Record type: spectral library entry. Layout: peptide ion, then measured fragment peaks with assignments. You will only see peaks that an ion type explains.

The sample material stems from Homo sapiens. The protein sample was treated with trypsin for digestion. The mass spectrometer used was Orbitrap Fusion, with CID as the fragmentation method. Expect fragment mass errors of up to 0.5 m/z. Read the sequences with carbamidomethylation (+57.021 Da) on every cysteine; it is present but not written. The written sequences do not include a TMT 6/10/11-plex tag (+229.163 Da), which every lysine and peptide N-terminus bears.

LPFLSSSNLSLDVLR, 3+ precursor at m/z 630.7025
288.3 9 y2
343.3 12 b1
387.4 7 y3
472.5 14 b7-18^2
502.4 24 y4
503.3 5 y4 M+1
529.4 13 b8-18^2
538.3 12 b8^2
595.0 100 b9^2
615.5 28 y5
616.5 8 y5 M+1
700.7 19 b4
701.6 6 b4 M+1
702.4 56 y6
703.5 29 y6 M+1
752.6 9 b12^2
787.4 13 b5
802.0 10 b13^2
815.5 14 y7
816.5 7 y7 M+1
858.8 21 b14^2
929.6 7 y8
930.6 3 y8 M+1
1016.6 4 y9
1075.8 7 b8
Certainty: 0.99

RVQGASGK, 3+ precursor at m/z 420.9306
376.4 33 y1
388.8 36 y6^2
414.8 100 b6^2
433.2 52 y2
434.3 13 y2 M+1
520.4 78 y3
521.2 11 y3 M+1
591.4 9 y4
648.5 15 y5
Certainty: 0.99

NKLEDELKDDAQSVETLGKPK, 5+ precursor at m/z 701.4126
376.3 13 y1
473.2 41 y2
474.2 8 y2 M+1
529.8 31 b5^2
594.6 12 b6^2
616.1 23 y7^2 or y13^3
630.0 100 b10^3
758.6 26 b14^3
786.5 9 a3
808.8 51 y11^2
866.0 21 y12^2
887.5 12 y4
888.6 7 y4 M+1
Certainty: 0.99

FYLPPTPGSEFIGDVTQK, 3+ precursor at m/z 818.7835
376.3 36 y1
504.4 27 y2
605.4 61 y3
606.3 13 y3 M+1
653.4 100 b3
654.4 39 b3 M+1
704.4 15 y4
733.6 19 b11^2
754.0 30 y12^2
852.9 12 y14^2
876.6 50 y6
877.5 16 y6 M+1
901.4 26 y15^2
925.9 49 b15^2
930.5 9 b6-18
948.5 64 b6
949.6 24 b6 M+1
976.2 46 b16^2
989.6 13 y7
Certainty: 0.99